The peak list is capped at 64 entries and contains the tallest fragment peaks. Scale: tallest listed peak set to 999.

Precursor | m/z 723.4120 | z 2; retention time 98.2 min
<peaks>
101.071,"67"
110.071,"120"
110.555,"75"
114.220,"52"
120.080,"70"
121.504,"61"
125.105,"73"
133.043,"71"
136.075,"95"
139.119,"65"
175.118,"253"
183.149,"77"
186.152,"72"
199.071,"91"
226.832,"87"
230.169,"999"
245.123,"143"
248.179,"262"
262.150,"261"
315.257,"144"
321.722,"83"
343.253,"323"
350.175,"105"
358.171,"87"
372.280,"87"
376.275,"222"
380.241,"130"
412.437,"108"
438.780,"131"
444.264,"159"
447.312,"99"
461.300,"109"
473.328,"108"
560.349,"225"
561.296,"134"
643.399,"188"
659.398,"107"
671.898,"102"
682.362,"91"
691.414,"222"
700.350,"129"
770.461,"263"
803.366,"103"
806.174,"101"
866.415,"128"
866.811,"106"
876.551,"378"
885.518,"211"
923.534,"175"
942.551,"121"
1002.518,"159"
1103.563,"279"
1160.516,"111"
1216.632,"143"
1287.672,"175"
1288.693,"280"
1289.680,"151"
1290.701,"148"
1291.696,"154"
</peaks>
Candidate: (+229.16)-ITAQLEGLESR - 0.99
Modified residues: a TMT 6/10/11-plex tag on the N-terminus
Monoisotopic mass: 1444.8088 Da
Mass error: +0.4 ppm
Bonds covered: 6 of 10
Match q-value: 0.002
Species: Felis catus
Stretches of unproven order: A3-Q4, L5-E6, G7-E9
Fragment matches: {"immonium Q": 101.07, "y1": 175.12, "whole tag": 230.17, "y2-NH3": 245.12, "y2": 262.15, "a1": 315.26, "b1": 343.25, "y5": 561.30, "b4": 643.40, "b6": 885.52, "y9": 1002.52, "y10": 1103.56}

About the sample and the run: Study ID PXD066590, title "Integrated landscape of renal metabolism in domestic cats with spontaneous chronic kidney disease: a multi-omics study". The sample was obtained from Felis catus. Sample conditions: material: kidney cortex. Proteins were cut into peptides with trypsin. The mass spectrometer used for acquisition was Orbitrap Fusion Lumos.